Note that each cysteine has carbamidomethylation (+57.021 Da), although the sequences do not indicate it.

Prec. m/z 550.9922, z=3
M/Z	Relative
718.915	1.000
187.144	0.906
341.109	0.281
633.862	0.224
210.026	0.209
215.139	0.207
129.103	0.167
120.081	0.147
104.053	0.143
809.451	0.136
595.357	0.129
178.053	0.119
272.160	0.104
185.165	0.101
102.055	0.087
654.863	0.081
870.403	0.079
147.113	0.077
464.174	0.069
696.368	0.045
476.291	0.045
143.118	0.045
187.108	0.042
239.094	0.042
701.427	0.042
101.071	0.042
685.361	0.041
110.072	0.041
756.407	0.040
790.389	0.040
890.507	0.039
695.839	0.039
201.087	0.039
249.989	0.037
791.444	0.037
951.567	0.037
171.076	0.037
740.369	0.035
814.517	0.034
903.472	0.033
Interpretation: TLGISVEHLVEGLRK, 0.99
Molecular formula: C73H127N21O22 | Calculated mass: 1649.9465 Da | Share of listed intensity explained: 59% | Bond coverage: 7 of 14 | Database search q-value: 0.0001 | Protein match: Secretoglobin family 3A member 2 (SCGB3A2, Q96PL1) | Species: Homo sapiens | Neutral mass: 1649.955 Da
Annotation: Imm-E = 102.06; Imm-H = 110.07; y1-H2O = 129.10; y1 = 147.11; int(SV) = 187.11; a2 = 187.14; b2 = 215.14; b3 = 272.16; y8²⁺ = 476.29; y11²⁺ = 633.86; y6 = 701.43; y13²⁺ = 718.92; y7 = 814.52; y8 = 951.57

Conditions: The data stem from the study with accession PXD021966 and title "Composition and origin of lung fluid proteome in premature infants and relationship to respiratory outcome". Species of origin: Homo sapiens. Experimental condition: material: tracheal aspirate; clinical group: intubated premature infant with lung injury. enzyme=trypsin. The instrument was Q Exactive, and the fragmentation method was HCD.